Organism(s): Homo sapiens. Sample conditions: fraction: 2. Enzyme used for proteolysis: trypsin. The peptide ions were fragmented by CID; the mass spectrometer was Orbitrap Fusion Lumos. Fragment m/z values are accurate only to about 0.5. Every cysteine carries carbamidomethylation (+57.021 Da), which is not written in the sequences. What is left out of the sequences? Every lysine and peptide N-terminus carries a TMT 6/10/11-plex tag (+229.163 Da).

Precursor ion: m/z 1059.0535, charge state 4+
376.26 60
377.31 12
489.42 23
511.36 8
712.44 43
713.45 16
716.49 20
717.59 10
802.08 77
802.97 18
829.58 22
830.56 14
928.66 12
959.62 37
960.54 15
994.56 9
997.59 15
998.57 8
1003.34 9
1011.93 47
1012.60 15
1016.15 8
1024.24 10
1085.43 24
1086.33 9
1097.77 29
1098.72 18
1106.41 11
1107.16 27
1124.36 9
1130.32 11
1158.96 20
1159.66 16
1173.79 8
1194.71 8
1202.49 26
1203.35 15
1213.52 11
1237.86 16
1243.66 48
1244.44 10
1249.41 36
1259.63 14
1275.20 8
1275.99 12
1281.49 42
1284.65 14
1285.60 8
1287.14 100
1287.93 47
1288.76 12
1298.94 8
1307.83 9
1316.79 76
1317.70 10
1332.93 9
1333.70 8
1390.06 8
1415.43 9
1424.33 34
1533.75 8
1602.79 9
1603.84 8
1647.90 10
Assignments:
* 376.26 = y1 +K
* 489.42 = y2 +I
* 716.49 = y4 +NL
* 829.58 = y5 +L
* 928.66 = y6 +V
* 1298.94 = y9 +QNQ
* 1011.93 = y17++
* 1085.43 = y18++ +M[Oxidation]
* 1158.96 = y19++ +F
* 1202.49 = y20++ +S
* 1259.63 = y21++ +N
* 1390.06 = y24++ +FGG
* 511.36 = b3 +API
* 712.44 = b5 +SN
* 997.59 = b8 +PGM
* 1213.52 = b10 +SE
* 1284.65 = b11 +A
* 1602.79 = b14 +GNF
* 802.08 = b14++
* 959.62 = b18++
* 1106.41 = b20++ +FM[Oxidation]
* 1275.99 = b24++
* 1332.93 = b25++ +L
* 377.31 = y1 iso1
* 713.45 = b5 iso1
* 717.59 = y4 iso1
* 830.56 = y5 iso1
* 998.57 = b8 iso1
* 1285.60 = b11 iso1
* 1603.84 = b14 iso1
Likeliest peptide: APISNPGMSEAGNFGGNSFM[Oxidation]PANGLTVAQNQVLNLIK [almost certain]
Modifications: oxidation on M20 | Theoretical neutral mass: 4232.1764 Da | Share of listed intensity explained: 46% | Bonds covered: 20 of 36